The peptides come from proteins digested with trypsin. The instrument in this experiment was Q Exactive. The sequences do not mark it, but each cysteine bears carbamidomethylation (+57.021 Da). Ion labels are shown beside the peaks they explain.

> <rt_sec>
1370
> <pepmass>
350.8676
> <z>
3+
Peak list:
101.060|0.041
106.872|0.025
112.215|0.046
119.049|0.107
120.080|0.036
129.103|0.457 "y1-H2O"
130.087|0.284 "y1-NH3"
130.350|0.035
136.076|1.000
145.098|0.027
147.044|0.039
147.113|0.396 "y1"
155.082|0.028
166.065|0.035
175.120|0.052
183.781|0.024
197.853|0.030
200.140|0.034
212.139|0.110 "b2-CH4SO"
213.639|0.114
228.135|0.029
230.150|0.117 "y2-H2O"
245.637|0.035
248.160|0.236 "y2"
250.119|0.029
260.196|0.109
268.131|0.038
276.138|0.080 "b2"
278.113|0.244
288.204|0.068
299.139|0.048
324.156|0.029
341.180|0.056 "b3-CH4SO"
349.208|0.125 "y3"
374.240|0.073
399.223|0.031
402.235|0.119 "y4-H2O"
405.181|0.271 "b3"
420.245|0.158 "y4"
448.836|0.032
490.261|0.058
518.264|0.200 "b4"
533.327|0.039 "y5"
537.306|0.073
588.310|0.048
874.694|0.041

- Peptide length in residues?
  It has 9 residues.

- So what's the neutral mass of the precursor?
  The calculation (m/z − 1.00728) × 3 returns 1049.581 Da.

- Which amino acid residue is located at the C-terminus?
  The residue is lysine (K).

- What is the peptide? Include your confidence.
  * M(+15.99)KEIIATTK (confident, 99%)

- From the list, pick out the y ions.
  y1, y2, y3, y4 and y5.

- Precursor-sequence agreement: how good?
  Theoretical m/z = 350.8670, thus error = +1.8 ppm.

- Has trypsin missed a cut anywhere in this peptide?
  1 in total, after K2.